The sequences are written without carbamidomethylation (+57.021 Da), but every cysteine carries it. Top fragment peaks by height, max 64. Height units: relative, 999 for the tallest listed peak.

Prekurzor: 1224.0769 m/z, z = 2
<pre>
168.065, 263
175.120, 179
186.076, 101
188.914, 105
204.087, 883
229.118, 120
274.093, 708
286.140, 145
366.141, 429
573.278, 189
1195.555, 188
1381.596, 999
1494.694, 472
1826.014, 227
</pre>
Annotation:
* 175.12 = y1
* 229.12 = b2
* 286.14 = b3
* 573.28 = y4
* 1195.56 = y10
* 1381.60 = y12
* 1494.69 = y13
Best hit: DLGLEYYVIGESFETSAPWDR - 0.90
Modifications: none
Elemental formula: C112H159N25O37
Calculated mass: 2446.1329 Da
Precursor mass error: +2.6 ppm
Cleavages seen: 7 of 20
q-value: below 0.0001
Order not fixed by the main ion series: D1-L2, L4-V8, G10-E11, S12-A17, P18-D20

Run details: Sample from Mus musculus. Recorded for this sample: strain: GAN-KP gastric cancer cells; material: extracellular vesicles from conditioned medium. Proteolytic enzyme: trypsin. The mass spectrometer was Q Exactive.